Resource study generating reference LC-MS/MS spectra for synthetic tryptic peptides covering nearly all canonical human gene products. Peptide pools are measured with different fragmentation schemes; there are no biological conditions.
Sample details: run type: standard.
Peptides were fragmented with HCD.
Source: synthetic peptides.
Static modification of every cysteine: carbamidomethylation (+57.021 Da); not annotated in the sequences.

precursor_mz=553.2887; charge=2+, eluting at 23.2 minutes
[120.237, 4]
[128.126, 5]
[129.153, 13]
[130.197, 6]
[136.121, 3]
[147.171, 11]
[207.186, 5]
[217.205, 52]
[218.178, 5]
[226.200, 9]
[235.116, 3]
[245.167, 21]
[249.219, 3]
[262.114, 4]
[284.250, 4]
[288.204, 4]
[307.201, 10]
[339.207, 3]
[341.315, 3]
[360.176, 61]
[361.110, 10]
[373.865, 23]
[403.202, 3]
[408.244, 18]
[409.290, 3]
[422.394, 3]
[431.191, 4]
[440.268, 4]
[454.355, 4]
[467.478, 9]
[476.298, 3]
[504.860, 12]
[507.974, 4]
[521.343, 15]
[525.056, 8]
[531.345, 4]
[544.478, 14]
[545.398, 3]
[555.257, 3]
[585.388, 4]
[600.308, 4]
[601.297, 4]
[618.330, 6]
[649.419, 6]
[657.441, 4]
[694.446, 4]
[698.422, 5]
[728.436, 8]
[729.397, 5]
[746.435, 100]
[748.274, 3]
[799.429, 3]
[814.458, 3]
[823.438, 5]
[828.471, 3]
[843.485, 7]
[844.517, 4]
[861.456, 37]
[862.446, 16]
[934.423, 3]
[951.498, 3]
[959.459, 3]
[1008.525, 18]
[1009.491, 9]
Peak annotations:
746.44 y6+
861.46 y7+
1008.53 y8+
799.43 b7+
959.46 b8+
729.40 y6-NH3+
Top hit: PFDPKITCK
Confidence: 95%
Mass error: -0.8 ppm
Intensity explained: 26%
Observed mass: 1104.563 Da